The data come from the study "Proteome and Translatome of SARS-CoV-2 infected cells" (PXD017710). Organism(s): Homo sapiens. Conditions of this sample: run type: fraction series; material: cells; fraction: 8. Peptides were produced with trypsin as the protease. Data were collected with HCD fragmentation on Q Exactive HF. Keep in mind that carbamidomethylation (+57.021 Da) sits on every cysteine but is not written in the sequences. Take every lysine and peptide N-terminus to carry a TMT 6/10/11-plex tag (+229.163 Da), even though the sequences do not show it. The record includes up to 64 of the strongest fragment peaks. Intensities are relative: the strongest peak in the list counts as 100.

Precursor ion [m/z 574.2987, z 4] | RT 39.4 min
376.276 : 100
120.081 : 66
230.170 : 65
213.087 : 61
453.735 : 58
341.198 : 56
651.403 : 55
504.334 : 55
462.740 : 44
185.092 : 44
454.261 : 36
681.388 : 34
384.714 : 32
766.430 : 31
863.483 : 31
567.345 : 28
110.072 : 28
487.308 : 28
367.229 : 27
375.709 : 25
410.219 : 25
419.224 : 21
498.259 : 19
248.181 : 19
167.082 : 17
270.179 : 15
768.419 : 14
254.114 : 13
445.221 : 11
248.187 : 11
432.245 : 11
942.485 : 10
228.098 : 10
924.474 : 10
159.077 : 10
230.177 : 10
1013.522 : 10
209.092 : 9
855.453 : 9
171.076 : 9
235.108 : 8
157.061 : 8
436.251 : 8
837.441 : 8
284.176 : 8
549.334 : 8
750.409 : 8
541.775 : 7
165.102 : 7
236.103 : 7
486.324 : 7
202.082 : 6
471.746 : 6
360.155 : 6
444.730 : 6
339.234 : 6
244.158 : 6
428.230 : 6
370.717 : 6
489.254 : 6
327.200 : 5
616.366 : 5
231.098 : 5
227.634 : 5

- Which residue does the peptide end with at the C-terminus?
  K, that is, lysine.

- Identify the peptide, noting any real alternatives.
  HSLNSSSASTTEPDFQK (firm, 99%)

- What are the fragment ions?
  376.276 is y1, 504.334 is y2, 651.403 is y3, 766.430 is y4, 863.483 is y5, 432.245 is y5²⁺, 367.229 is b1, 454.261 is b2, 227.634 is b2²⁺, 567.345 is b3, 284.176 is b3²⁺, 681.388 is b4, 341.198 is b4²⁺, 768.419 is b5, 384.714 is b5²⁺, 855.453 is b6, 428.230 is b6²⁺, 942.485 is b7, 471.746 is b7²⁺, 1013.522 is b8, 486.324 is y2-H2O, 487.308 is y2-NH3, 244.158 is y2-NH3²⁺, 436.251 is b2-H2O, 549.334 is b3-H2O, 750.409 is b5-H2O, 375.709 is b5-H2O²⁺, 837.441 is b6-H2O, 419.224 is b6-H2O²⁺, 924.474 is b7-H2O, 462.740 is b7-H2O²⁺, 498.259 is b8-H2O²⁺, 541.775 is b9-H2O²⁺, 339.234 is a1, 159.077 is internal SA, 185.092 is internal PD-CO, 202.082 is internal NS, 213.087 is internal PD, 231.098 is internal TE, 360.155 is internal PDF, 110.072 is Imm-H, 120.081 is Imm-F, 230.170 is tag ion

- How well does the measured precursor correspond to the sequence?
  We calculate m/z 574.2971, so the error is +2.8 ppm.

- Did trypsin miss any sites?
  No missed sites.